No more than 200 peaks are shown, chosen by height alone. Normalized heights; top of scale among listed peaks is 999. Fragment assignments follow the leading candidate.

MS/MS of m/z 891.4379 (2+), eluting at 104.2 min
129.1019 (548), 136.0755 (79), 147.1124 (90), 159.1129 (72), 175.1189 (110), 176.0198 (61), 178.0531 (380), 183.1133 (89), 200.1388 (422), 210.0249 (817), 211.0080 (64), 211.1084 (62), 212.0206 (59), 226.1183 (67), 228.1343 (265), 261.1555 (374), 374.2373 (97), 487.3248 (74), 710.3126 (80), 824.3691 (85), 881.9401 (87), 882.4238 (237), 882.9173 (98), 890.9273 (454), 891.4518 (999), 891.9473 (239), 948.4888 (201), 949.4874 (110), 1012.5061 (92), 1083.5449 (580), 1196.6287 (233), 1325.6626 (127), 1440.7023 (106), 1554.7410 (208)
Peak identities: 147.1124: y1+ +K | 261.1555: y2+ +N | 374.2373: y3+ +I | 487.3248: y4+ +L | 1012.5061: y8+ | 1083.5449: y9+ +A | 1196.6287: y10+ +I | 1325.6626: y11+ +E | 1440.7023: y12+ +D | 1554.7410: y13+ +N | 228.1343: b2+ +NL | 129.1019: y1-H2O+ | 211.1084: b2-NH3+ | 200.1388: a2+ | 882.4238: parent-H2O++
Proposed sequence: NLNDEIAH[+15.9949]QDELINK
Posterior probability: 70%
Lower-ranked matches: other, probability 30%

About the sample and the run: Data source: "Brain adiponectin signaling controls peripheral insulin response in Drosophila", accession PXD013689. In terms of species, the sample is from Drosophila melanogaster. The sample: material: whole larvae lysate; extract: anti-Myc immunoprecipitation. Digested with trypsin. Mass spectrometer: Q Exactive.